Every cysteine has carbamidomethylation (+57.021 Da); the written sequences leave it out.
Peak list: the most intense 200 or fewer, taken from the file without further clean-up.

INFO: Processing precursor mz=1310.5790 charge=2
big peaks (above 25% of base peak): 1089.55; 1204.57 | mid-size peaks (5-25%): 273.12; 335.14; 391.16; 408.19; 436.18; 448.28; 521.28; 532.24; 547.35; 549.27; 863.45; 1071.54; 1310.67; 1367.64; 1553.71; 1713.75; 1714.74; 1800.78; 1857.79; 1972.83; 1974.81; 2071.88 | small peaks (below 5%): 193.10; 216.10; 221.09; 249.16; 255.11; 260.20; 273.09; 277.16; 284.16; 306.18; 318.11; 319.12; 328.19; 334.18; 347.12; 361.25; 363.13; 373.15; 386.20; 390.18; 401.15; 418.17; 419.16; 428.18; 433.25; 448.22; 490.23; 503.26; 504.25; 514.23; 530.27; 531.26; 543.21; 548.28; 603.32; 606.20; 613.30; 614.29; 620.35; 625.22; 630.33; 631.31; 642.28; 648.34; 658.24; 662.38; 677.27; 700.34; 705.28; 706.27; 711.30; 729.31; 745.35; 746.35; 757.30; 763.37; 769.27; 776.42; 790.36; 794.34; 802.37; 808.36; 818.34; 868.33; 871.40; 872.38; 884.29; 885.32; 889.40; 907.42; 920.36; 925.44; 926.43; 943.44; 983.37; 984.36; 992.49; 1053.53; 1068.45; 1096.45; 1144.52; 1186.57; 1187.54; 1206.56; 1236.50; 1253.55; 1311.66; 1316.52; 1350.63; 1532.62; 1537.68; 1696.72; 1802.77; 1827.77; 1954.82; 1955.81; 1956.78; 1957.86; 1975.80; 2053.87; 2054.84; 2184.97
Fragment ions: 193.10 internal GY-CO, 216.10 b2, 221.09 internal GY, 249.16 internal YI-CO, 255.11 b3-H2O, 260.20 y2, 273.12 b3, 277.16 internal YI, 319.12 internal CW-CO, 328.19 internal IVD, 334.18 internal GYI, 335.14 internal NGY, 347.12 internal CW, 361.25 y3, 408.19 a4, 418.17 b4-H2O, 419.16 b4-NH3, 428.18 internal PESN, 433.25 internal GYIV, 436.18 b4, 448.22 internal NGYI, 448.28 y4, 521.28 a5, 531.26 b5-H2O, 532.24 b5-NH3, 543.21 internal PESND, 547.35 y5, 549.27 b5, 620.35 a6, 630.33 b6-H2O, 631.31 b6-NH3, 642.28 internal PESNDV, 648.34 b6, 662.38 y6, 745.35 b7-H2O, 746.35 b7-NH3, 763.37 b7, 776.42 y7, 802.37 b8-H2O, 863.45 y8, 889.40 b9-H2O, 907.42 b9, 992.49 y9, 1071.54 y10-H2O, 1089.55 y10, 1186.57 y11-H2O, 1187.54 y11-NH3, 1204.57 y11, 1236.50 b11-NH3, 1367.64 y12, 1553.71 y13, 1696.72 y14-NH3, 1713.75 y14, 1800.78 y15, 1857.79 y16, 1954.82 y17-H2O, 1955.81 y17-NH3, 1972.83 y17, 2071.88 y18, 2184.97 y19
First choice: TNGYIVDGSCWYDPESNDVSTLK, very high
Modified residues: only the fixed ones
Calculated mass: 2619.1435 Da
Precursor mass error: -0.0 ppm
Share of listed intensity explained: 81%
Bond coverage: 20 of 22
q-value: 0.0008

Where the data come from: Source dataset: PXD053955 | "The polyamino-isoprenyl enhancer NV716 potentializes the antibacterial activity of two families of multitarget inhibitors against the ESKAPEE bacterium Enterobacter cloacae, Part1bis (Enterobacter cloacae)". The biological material was derived from Enterobacter cloacae. Experimental condition: strain: ATCC 23355; material: cell lysate; extract: streptavidin enrichment of click-labelled proteins. Protease used: trypsin. Spectrometer: Q Exactive Plus. The software merged each recognised isotope cluster into one peak at charge 1.